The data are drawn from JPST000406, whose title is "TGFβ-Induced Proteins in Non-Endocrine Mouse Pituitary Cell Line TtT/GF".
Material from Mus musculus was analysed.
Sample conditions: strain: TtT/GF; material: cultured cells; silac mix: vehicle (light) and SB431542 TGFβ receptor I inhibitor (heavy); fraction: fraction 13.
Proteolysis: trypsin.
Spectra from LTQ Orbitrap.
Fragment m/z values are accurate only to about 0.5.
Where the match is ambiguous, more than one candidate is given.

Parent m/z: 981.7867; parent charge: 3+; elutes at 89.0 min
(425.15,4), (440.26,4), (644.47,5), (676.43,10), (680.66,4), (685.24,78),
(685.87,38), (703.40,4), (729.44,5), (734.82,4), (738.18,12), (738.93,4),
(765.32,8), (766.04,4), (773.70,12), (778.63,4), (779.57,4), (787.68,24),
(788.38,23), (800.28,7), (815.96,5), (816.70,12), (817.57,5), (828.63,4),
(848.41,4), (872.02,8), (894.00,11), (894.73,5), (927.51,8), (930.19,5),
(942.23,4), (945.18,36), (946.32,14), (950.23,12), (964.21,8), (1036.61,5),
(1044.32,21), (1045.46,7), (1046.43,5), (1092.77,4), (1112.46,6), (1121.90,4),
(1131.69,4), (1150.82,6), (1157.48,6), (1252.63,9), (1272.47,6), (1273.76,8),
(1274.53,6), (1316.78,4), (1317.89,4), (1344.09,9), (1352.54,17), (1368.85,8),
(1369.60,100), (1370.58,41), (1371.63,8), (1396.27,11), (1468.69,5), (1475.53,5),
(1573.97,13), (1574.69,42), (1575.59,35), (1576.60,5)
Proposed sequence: APK(+6)PEDIDEEDDDVPDLVENFDEASK(+6)
Conf.: 0.99
Chemical formula: C112[13C]12H187N29O53
Precursor mass error: +5.1 ppm
Bonds covered: 9 of 25
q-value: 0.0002
Source protein: Transcription factor BTF3 homolog 4 (Btf3l4, Q9CQH7)
Organism: Mus musculus
Fragment annotation: y4+ = 440.26; b6+ = 644.47; y12++ or y6-NH3+ = 685.24; y13++ = 734.82; b13++ = 738.18; b14++ = 787.68; b16++ = 894.00; y8-H2O+ = 927.51; y8+ = 945.18; y8+ iso1 = 946.32; b17++ = 950.23; y18++ = 1036.61; y9+ = 1044.32; y9+ iso1 = 1045.46; y10+ = 1157.48; b22++ = 1252.63; b24++ or y12-NH3+ = 1352.54; y12+ = 1369.60; y12+ iso1 = 1370.58; b25++ = 1396.27; y13+ = 1468.69; b13+ = 1475.53; b14+ = 1574.69; b14+ iso1 = 1575.59